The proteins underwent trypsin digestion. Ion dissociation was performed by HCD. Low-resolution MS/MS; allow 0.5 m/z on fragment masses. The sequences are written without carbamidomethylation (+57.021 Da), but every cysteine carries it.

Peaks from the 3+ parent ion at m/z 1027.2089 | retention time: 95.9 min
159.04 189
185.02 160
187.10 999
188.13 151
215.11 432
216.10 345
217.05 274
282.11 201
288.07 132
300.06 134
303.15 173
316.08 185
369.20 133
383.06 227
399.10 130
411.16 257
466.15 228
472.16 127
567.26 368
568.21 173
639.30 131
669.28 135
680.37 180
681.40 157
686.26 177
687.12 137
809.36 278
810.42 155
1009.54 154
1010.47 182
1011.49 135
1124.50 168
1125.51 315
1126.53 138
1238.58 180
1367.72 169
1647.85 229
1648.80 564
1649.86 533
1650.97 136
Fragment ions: 303.15 is y3 +GVK, 466.15 is y4 +Y, 567.26 is y5 +T, 680.37 is y6 +L, 809.36 is y7 +E, 1009.54 is y9 +SI, 1124.50 is y10 +D, 1647.85 is y15, 215.11 is b2 +DV, 316.08 is b3 +T, 686.26 is b7-H2O, 187.10 is a2, 288.07 is a3, 159.04 is Imm-W, 568.21 is y5 M+1, 810.42 is y7 M+1
Sequence: DVTDTTALITWSKPLAEIDSIELTYGVK 90%
Modified residues: none | Calculated monoisotopic mass: 3078.6013 Da | Backbone bonds with an ion: 10 of 27 | Observed mass: 3078.605 Da | Stretches of unproven order: D1-V2, D4-K13, P14-I18, S20-I21, G26-K28